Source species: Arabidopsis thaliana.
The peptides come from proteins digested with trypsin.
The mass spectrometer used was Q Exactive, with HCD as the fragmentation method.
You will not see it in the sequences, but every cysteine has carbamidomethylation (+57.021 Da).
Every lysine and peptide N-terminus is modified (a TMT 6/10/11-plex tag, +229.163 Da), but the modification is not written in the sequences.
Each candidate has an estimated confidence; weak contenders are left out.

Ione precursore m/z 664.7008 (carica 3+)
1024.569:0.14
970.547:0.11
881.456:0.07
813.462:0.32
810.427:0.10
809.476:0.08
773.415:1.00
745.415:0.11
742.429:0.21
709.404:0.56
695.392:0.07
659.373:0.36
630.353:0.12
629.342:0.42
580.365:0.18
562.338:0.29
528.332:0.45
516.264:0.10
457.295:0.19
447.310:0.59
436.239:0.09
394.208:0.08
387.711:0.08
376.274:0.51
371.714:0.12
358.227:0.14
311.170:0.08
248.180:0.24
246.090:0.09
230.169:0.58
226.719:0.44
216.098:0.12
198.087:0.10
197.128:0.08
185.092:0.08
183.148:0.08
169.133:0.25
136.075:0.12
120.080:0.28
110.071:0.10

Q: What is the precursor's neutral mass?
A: The expression (m/z − 1.00728) × 3 evaluates to 1991.081 Da.

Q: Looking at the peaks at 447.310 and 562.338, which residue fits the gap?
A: Spacing 115.028 -> aspartate (D), residue mass 115.027.

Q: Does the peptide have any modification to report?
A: No, there is none to report.

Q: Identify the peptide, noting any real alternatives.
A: QVAMNPVNTVFDAK
Confidence: confident, 99%

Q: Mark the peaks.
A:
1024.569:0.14 [?]
970.547:0.11 [?]
881.456:0.07 [?]
813.462:0.32 [?]
810.427:0.10 [?]
809.476:0.08 [?]
773.415:1.00 [b5]
745.415:0.11 [a5]
742.429:0.21 [?]
709.404:0.56 [y4]
695.392:0.07 [?]
659.373:0.36 [b4]
630.353:0.12 [?]
629.342:0.42 [?]
580.365:0.18 [?]
562.338:0.29 [y3]
528.332:0.45 [b3]
516.264:0.10 [?]
457.295:0.19 [b2]
447.310:0.59 [y2]
436.239:0.09 [?]
394.208:0.08 [?]
387.711:0.08 [?]
376.274:0.51 [y1]
371.714:0.12 [?]
358.227:0.14 [b1]
311.170:0.08 [internal NPV]
248.180:0.24 [?]
246.090:0.09 [internal MN]
230.169:0.58 [tag ion]
226.719:0.44 [?]
216.098:0.12 [internal NT]
198.087:0.10 [internal NT-H2O]
197.128:0.08 [internal PV]
185.092:0.08 [?]
183.148:0.08 [?]
169.133:0.25 [internal PV-CO]
136.075:0.12 [?]
120.080:0.28 [immonium F]
110.071:0.10 [?]

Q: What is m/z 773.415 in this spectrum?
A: m/z 773.415 represents b5, namely the first 5 residues (QVAMN), charge 1+.

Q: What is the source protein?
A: Heat shock 70 kDa protein 18 (HSP70-18, Q9C7X7), residues 61 to 74 (shared; other genes: 6).

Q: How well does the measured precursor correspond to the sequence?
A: The theoretical value, m/z 664.7045, yields a relative error of -5.5 ppm.

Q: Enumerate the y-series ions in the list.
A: y1, y2, y3 and y4.